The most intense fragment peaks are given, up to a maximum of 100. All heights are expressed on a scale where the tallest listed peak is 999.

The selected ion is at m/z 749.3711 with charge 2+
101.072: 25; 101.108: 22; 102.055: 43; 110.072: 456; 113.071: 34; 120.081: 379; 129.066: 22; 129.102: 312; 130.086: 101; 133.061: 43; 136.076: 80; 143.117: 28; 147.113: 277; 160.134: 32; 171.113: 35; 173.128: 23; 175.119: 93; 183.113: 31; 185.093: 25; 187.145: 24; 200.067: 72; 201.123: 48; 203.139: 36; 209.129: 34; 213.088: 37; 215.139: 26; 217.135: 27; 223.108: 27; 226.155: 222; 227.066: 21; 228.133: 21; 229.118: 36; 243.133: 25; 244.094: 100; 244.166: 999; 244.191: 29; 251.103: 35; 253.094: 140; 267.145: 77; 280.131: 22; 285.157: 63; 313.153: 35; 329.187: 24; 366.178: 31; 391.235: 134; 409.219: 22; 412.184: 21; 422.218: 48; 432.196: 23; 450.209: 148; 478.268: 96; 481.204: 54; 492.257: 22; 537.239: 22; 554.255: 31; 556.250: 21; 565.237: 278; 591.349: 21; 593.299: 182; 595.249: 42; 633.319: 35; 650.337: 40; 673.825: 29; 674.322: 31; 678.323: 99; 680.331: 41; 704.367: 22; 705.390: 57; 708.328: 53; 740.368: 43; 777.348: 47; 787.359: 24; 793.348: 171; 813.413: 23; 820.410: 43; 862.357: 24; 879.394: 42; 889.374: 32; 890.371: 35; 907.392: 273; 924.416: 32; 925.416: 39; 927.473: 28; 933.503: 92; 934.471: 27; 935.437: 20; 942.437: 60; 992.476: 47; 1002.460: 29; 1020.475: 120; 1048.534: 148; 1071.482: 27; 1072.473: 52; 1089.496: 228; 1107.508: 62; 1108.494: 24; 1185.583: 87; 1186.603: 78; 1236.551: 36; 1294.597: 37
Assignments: 101.108: immonium K, 110.072: immonium H, 120.081: immonium F, 129.102: y1-H2O, 130.086: y1-NH3, 143.117: internal GI-CO, 147.113: y1, 171.113: internal GI, 173.128: internal IS-CO, 183.113: internal IS-H2O, 200.067: b2, 201.123: internal IS, 226.155: y2-H2O, 228.133: internal NI, 229.118: internal DL, 244.166: y2, 253.094: internal HD, 285.157: a3, 313.153: b3, 366.178: internal IHD, 391.235: y3, 422.218: a4, 432.196: b4-H2O, 450.209: b4, 478.268: y4, 481.204: internal HDLD, 537.239: a5, 554.255: b10++, 565.237: b5, 591.349: y5, 593.299: y10++, 678.323: b6, 705.390: y6, 740.368: parent-H2O++, 793.348: b7, 879.394: a8, 889.374: b8-H2O, 890.371: b8-NH3, 907.392: b8, 933.503: y8, 992.476: a9, 1002.460: b9-H2O, 1020.475: b9, 1048.534: y9, 1089.496: b10-H2O, 1107.508: b10, 1185.583: y10
ID: [+27.9949]-NGIHDLDNISFPK
Match probability: 0.85
Molecular formula: C66H100N18O22
Monoisotopic mass: 1496.7260 Da
Precursor mass error: +1.1 ppm
Bond coverage: 11 of 12
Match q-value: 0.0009

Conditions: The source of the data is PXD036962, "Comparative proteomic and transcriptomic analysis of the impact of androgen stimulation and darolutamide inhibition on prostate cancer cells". Species: Homo sapiens. Experimental condition: strain: VCaP; material: prostate cancer cell line. Enzyme: trypsin. MS2 spectra: HCD, acquired on Q Exactive Plus.